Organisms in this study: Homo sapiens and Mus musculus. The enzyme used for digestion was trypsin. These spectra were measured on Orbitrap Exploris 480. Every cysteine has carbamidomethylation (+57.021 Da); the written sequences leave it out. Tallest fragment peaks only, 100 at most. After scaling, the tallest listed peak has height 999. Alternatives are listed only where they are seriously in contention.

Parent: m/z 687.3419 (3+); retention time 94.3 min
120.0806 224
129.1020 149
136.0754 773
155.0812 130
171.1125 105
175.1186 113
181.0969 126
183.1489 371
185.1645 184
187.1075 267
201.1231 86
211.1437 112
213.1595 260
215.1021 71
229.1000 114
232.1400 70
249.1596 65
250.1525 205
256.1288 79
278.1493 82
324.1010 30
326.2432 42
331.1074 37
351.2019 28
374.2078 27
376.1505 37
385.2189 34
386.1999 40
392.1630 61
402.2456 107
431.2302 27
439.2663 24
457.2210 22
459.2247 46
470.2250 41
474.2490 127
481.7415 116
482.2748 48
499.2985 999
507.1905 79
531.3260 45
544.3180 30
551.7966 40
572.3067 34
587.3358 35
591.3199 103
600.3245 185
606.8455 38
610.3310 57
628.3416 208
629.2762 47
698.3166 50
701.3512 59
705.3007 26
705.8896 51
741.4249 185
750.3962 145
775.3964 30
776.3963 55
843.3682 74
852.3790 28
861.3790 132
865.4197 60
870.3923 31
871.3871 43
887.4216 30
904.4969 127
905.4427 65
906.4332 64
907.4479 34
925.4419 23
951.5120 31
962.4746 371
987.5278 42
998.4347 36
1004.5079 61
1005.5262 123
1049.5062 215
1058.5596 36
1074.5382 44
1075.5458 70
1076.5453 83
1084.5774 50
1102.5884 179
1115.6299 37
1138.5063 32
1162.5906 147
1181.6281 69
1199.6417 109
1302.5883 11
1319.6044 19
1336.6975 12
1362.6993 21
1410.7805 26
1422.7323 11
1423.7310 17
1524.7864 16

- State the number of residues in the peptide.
  19 residues long.

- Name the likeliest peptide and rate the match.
  DVGPTPMYPPTYLEPGIGR (prob. 0.99)

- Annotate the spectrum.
  immonium Y	136.0754
internal GP	155.0812
internal GI	171.1125
y1	175.1186
a2	187.1075
b2	215.1021
internal PM	229.1000
y2	232.1400
y5 2+	250.1525
internal GPT	256.1288
y4-NH3	385.2189
internal PMY	392.1630
y4	402.2456
internal YPPT	459.2247
b5	470.2250
y5-NH3	482.2748
y5	499.2985
y10 2+	551.7966
internal PPTYL	572.3067
y11-H2O 2+	591.3199
y11 2+	600.3245
y6-H2O	610.3310
y6	628.3416
b7	698.3166
internal PPTYLE	701.3512
y7	741.4249
b8-H2O	843.3682
b8	861.3790
y9-H2O	987.5278
y9	1005.5262
y10-H2O	1084.5774
y10	1102.5884
y11-H2O	1181.6281
y11	1199.6417
b12	1319.6044
y12	1362.6993
Probably mixed in: VLLSPDYLPAMR [z=2] - b2 213.1595, b3 326.2432, y4 474.2490, y5 587.3358, y6 750.3962, y7 865.4197, y8 962.4746, y9 1049.5062, y10 1162.5906